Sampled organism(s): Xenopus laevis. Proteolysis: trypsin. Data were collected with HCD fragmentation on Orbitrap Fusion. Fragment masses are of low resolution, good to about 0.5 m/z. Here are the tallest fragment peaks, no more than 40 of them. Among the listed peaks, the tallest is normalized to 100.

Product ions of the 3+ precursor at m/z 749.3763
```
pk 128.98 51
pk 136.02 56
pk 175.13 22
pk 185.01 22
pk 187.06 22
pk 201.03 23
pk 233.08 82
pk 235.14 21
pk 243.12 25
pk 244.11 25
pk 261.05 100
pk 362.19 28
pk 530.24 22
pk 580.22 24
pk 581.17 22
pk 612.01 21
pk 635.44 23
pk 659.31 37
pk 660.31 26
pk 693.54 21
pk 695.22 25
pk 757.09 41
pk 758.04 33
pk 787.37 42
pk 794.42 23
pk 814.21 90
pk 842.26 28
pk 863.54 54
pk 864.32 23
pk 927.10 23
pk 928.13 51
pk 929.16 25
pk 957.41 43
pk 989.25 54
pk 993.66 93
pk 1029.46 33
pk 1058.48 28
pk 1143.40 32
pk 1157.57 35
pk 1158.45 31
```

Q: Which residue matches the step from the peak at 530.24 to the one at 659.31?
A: Difference 129.07, in line with glutamate (E) (residue mass 129.04).

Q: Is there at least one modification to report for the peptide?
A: None to report.

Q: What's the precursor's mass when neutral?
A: From (m/z − 1.00728) × 3 we get 2245.107 Da.

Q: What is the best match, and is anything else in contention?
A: MEMEVLENLQELKELNQR
Posterior probability: 0.99

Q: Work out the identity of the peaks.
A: 261.05 (b2) | 993.66 (y16 2+) | 814.21 (y13 2+) | 233.08 (a2) | 863.54 (y14 2+) | 928.13 (y15 2+) | 787.37 (y6) | 757.09 (y12 2+) | 659.31 (y5) | 1157.57 (y9) | 1029.46 (y8) | 1158.45 (y9 M+1) | 1058.48 (y17 2+) | 243.12 (b2-H2O) | 794.42 (b13 2+) | 530.24 (y4) | 175.13 (y1)